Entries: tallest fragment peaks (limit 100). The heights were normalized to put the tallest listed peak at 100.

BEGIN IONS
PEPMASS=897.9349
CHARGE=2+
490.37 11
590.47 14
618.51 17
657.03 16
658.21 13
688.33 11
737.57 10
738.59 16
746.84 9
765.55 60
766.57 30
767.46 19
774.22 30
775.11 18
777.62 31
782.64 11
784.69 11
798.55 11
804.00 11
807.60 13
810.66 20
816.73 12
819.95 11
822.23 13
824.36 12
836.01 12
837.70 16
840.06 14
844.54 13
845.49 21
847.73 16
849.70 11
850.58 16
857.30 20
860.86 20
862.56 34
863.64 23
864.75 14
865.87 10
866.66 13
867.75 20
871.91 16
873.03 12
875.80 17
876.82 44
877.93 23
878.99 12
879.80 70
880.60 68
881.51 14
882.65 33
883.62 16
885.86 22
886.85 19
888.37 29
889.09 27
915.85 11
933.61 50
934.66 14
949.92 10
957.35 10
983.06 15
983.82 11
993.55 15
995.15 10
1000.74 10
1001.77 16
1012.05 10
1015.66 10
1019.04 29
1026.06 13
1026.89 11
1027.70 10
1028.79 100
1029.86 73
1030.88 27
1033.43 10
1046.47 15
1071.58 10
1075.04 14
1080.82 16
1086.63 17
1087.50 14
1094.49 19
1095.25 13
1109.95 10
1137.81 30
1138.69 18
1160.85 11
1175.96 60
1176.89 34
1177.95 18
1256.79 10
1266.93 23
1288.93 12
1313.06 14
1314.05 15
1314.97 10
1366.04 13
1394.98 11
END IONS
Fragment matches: y4 (490.37) | y7 +STV (777.62) | y8 +V (876.82) | y9 +G (933.61) | y10 +F (1080.82) | y11 +G (1137.81) | y12 +E (1266.93) | y13 +Q (1394.98) | b9 (862.56) | b9-H2O (844.54) | b9-NH3 (845.49) | parent-H2O++ (889.09) | b9 M+1 (863.64) | y8 M+1 (877.93) | y9 M+1 (934.66) | y11 M+1 (1138.69)
Hits: {"GSANAQEGFGVSTVLSDR": "90%"}
Calculated mass: 1793.8544 Da; Precursor error: +0.5 ppm; Explained intensity: 19%; Bonds covered: 8 of 17; Measured neutral mass: 1793.855 Da; Stretches of unproven order: G1-A5, S12-V14, L15-R18

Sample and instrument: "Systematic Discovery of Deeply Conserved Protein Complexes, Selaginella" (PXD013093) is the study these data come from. Source species: Selaginella moellendorffii. Sample conditions: run type: fraction series; material: green tissue; extract: native protein extract, size exclusion chromatography; fraction: SEC fraction 04. The protease here was trypsin. Note that the instrument was Orbitrap Fusion Lumos. Fragments were measured at unit resolution, so match them within 0.5 m/z.